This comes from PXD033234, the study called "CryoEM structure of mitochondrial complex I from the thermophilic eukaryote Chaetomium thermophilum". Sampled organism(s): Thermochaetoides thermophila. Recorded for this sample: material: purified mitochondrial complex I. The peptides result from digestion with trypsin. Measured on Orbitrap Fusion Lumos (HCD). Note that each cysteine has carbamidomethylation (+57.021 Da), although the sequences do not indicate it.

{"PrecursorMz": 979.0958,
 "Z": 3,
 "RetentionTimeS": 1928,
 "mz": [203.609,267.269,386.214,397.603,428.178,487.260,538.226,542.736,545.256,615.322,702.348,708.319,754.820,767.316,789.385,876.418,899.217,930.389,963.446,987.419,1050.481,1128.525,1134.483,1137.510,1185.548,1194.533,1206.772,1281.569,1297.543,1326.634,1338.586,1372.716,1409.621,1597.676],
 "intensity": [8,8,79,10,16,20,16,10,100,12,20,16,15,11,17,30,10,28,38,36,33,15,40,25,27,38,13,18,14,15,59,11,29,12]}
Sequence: AAHEESTGFGFYGTAAGSGSSSSSSQTPGGR
Assignment confidence: firm
PTMs: none | Chemical formula: C121H179N37O49 | Precursor mass error: +0.1 ppm | Explained intensity: 68% | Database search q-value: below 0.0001 | From protein: J domain-containing protein (CTHT_0063110, G0SEB0) | Position in protein: 172-202
Peak labels: 386.214 is y4, 487.260 is y5, 538.226 is b5, 615.322 is y6, 702.348 is y7, 754.820 is b15-H2O²⁺, 789.385 is y8, 876.418 is y9, 930.389 is b9, 963.446 is y10, 987.419 is b10, 1050.481 is y11, 1134.483 is b11, 1137.510 is y12, 1194.533 is y13, 1281.569 is y14, 1297.543 is b12, 1338.586 is y15, 1409.621 is y16, 1597.676 is b16